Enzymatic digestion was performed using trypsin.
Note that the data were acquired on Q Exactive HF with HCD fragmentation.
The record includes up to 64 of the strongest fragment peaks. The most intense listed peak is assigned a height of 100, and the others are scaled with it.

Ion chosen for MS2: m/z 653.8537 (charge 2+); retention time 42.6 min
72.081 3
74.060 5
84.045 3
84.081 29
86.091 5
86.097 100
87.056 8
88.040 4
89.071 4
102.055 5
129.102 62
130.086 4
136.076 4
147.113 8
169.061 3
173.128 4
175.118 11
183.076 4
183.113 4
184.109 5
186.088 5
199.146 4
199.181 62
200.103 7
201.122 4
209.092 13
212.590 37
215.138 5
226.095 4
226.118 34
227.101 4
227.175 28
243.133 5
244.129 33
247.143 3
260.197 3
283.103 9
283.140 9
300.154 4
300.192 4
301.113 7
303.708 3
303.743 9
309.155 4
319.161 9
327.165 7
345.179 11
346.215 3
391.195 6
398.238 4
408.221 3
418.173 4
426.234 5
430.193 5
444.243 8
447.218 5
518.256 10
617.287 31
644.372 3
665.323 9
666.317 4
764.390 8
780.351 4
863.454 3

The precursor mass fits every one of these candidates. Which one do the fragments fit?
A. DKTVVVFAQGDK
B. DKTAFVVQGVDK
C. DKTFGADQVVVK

The answer is A. Count of matched b and y ions: 10 for A, 3 for B and 3 for C.

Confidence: secure, 99%
Peak annotations: 72.081 -> Imm-V; 74.060 -> Imm-T; 84.045 -> Imm-Q-NH3; 84.081 -> Imm-K-NH3; 88.040 -> a1; 129.102 -> y1-H2O; 130.086 -> y1-NH3; 147.113 -> y1; 226.118 -> b2-H2O; 227.101 -> b2-NH3; 244.129 -> b2; 300.192 -> int. TVV; 301.113 -> int. QGD; 319.161 -> y3; 327.165 -> b3-H2O; 345.179 -> b3; 426.234 -> b4-H2O; 430.193 -> y4-NH3; 444.243 -> b4; 447.218 -> y4; 518.256 -> y5; 665.323 -> y6; 764.390 -> y7; 863.454 -> y8